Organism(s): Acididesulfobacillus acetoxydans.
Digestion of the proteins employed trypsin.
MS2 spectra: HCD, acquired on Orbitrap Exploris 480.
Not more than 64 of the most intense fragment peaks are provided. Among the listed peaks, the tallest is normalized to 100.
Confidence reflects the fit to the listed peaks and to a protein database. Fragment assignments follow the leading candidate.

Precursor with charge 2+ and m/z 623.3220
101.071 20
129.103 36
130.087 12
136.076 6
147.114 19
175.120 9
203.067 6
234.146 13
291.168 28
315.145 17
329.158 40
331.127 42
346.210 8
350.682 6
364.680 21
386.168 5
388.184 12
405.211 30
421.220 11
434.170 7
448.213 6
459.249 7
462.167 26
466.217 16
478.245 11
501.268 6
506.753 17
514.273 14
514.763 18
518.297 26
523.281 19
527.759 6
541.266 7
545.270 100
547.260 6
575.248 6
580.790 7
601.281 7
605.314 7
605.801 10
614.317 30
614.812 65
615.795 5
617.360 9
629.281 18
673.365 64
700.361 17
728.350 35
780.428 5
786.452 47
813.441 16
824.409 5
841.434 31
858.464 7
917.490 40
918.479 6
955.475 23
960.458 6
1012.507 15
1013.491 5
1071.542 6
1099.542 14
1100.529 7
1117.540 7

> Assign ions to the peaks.
147.11	y1 +K
234.15	y2 +S
291.17	y3 +G
405.21	y4 +N
518.30	y5 +L
617.36	y6 +V
780.43	y7 +Y
917.49	y8 +H
459.25	y8++
545.27	y10++ +GD
329.16	b3 +RGD
466.22	b4 +H
629.28	b5 +Y
315.15	b5++
728.35	b6 +V
364.68	b6++
841.43	b7 +L
421.22	b7++
955.48	b8 +N
478.25	b8++
1012.51	b9 +G
506.75	b9++
1099.54	b10 +S
129.10	y1-H2O
130.09	y1-NH3
388.18	y4-NH3
501.27	y5-NH3
1071.54	y10-H2O
448.21	b4-H2O
824.41	b7-NH3
541.27	b10-H2O++
813.44	a7
614.32	p-H2O++
614.81	p-NH3++
136.08	Y immonium

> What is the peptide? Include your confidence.
RGDHYVLNGSK, 99%
Probably mixed in: SDQMIKPGSER (2+), giving y1 175.12, b2 203.07, b3 331.13, b4 462.17, b5 575.25, y6 673.37, y7 786.45